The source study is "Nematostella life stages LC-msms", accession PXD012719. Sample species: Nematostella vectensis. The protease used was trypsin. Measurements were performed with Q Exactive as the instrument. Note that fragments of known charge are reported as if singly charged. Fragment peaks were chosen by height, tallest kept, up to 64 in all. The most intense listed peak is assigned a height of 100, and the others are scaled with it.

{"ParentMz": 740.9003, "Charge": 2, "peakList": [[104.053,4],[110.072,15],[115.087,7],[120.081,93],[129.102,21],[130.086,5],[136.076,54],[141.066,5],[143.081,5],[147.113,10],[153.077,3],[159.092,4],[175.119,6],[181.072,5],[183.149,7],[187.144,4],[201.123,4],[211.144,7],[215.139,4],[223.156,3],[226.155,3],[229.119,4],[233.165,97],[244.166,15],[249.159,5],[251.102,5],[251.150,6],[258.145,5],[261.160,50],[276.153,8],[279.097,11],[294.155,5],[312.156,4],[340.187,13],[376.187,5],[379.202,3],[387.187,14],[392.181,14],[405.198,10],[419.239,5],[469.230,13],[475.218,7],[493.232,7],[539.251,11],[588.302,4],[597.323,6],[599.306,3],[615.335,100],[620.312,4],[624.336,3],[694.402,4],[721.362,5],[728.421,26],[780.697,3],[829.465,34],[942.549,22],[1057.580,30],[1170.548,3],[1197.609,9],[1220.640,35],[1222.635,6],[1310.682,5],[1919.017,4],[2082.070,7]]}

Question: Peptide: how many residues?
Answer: 12 residues in total.

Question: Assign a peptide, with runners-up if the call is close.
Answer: FLYDLTLPIEEK (secure, 99%)

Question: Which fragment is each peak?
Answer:
- 615.335: y5
- 233.165: a2
- 120.081: imm. F
- 136.076: imm. Y
- 261.160: b2
- 1220.640: y10
- 829.465: y7
- 1057.580: y9
- 728.421: y6
- 942.549: y8
- 129.102: y1-18
- 392.181: int. LYD
- 387.187: y3-18
- 340.187: int. PIE
- 469.230: int. PIEE
- 279.097: int. YD
- 539.251: b4
- 405.198: y3
- 147.113: y1
- 276.153: y2
- 211.144: int. LP
- 183.149: int. LP-28
- 493.232: int. YDLT
- 597.323: y5-18
- 258.145: y2-18
- 251.102: int. YD-28
- 130.086: y1-17
- 229.119: int. DL
- 215.139: int. LT
- 201.123: int. DL-28
- 187.144: int. LT-28

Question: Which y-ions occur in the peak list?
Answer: y1, y2, y3, y5, y6, y7, y8, y9 and y10.

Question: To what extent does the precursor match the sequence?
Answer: The deviation from the calculated m/z of 740.9003 is 0.0 ppm.